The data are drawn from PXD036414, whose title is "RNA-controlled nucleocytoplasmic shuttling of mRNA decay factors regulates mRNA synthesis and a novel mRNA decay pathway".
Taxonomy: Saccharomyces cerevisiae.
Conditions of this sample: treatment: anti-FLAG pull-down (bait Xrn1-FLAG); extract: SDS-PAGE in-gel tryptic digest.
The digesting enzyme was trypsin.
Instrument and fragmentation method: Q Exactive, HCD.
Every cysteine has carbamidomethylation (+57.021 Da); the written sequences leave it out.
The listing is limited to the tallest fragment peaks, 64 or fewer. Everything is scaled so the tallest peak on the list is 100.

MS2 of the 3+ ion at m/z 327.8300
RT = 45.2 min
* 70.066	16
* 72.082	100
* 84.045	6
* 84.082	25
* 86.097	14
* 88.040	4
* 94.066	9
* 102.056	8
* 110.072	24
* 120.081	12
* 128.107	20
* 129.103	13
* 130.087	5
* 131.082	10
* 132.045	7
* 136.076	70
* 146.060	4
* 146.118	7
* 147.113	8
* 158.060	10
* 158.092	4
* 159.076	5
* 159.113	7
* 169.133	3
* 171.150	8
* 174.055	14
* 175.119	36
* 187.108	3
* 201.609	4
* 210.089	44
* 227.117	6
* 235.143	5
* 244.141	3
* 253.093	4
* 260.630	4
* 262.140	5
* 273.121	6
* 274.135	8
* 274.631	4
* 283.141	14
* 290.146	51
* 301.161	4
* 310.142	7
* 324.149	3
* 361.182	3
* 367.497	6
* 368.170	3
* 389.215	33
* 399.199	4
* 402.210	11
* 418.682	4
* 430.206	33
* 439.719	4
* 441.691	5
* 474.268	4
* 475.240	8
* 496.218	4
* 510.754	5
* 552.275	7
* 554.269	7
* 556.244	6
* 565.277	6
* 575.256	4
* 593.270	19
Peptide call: SRGEYVDR (99%)
PTMs: none
Calculated monoisotopic mass: 980.4676 Da
Precursor error: +0.6 ppm
Intensity explained: 51%
From protein: 25S rRNA (cytosine(2870)-C(5))-methyltransferase (NOP2, P40991)
Organism: Saccharomyces cerevisiae
Precursor neutral mass: 980.468 Da
Residues the ladder does not order: S1-R2
Assignments:
* 175.119 = y1
* 290.146 = y2
* 389.215 = y3
* 552.275 = y4
* 244.141 = b2
* 301.161 = b3
* 430.206 = b4
* 593.270 = b5
* 158.092 = y1-17
* 273.121 = y2-17
* 227.117 = b2-17
* 575.256 = b5-18
* 402.210 = a4
* 565.277 = a5
* 72.082 = Imm-V
* 84.045 = Imm-E-18
* 88.040 = Imm-D
* 102.056 = Imm-E
* 136.076 = Imm-Y